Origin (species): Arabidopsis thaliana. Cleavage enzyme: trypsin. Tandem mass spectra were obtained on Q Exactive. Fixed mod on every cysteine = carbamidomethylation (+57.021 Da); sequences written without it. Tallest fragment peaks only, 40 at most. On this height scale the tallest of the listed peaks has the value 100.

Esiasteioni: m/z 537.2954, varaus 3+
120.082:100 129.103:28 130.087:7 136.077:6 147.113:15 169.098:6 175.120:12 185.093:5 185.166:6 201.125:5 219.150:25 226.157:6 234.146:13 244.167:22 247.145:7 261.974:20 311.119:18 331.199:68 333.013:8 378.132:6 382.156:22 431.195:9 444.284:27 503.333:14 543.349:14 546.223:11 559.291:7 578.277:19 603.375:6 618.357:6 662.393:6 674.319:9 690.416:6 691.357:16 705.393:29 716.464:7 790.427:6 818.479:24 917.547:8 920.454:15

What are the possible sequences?
FVKPAFDDFVLPSK
Confidence: high

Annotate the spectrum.
120.082 -> Imm-F, 331.199 -> y3, 129.103 -> y1-H2O, 444.284 -> y4, 219.150 -> a2, 920.454 -> b8, 147.113 -> y1, 543.349 -> y5, 234.146 -> y2, 546.223 -> int. PAFDD, 431.195 -> int. PAFD, 130.087 -> y1-NH3, 247.145 -> b2, 378.132 -> int. FDD, 169.098 -> int. PA, 690.416 -> y6, 226.157 -> int. KP, 185.093 -> int. PS

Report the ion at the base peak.
Identity of m/z 120.082: Imm-F - the immonium ion of phenylalanine.

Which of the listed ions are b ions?
b2 and b8.

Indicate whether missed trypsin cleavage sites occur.
No missed sites.